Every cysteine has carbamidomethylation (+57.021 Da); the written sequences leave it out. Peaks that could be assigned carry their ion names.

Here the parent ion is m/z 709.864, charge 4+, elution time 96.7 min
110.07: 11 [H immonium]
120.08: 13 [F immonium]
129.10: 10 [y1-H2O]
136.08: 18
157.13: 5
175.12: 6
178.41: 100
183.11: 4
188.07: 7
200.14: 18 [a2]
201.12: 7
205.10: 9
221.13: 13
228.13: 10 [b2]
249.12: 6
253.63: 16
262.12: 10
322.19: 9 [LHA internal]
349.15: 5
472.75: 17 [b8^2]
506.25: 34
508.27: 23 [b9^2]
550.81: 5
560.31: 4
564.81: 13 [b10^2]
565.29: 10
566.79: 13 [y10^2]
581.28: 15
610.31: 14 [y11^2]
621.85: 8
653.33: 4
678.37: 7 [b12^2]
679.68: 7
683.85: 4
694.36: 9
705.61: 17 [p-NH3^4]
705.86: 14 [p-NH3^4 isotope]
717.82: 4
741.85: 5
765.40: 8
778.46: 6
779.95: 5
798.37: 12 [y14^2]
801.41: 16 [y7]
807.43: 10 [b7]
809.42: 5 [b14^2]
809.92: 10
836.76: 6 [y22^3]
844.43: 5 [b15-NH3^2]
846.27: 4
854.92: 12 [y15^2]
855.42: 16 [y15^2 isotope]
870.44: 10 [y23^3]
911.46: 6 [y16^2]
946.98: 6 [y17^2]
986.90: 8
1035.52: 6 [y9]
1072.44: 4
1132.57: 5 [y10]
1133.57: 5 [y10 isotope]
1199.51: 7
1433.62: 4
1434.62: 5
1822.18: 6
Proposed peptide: NLTHDILHAIINFDSPPHPDIQSNK
Reliability: confident
Mods: none
Molecular formula: C126H194N36O39
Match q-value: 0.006
From protein: DmX-like protein 1 (DMXL1, Q9Y485)
Protein's organism: Homo sapiens
Residues whose order the peaks leave open: N1-L2, H4-L7, F13-D14, P17-H18, P19-K25

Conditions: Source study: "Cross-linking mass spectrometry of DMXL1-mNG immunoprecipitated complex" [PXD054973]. Sample source (organism): Homo sapiens. Sample details: strain: U2OS; material: cells; genotype: DMXL1-mNeonGreen tagged; extract: anti-mNeonGreen immunoprecipitate, DSSO cross-linked peptides. Digestion was done with trypsin. Acquisition: HCD on Orbitrap Fusion Lumos.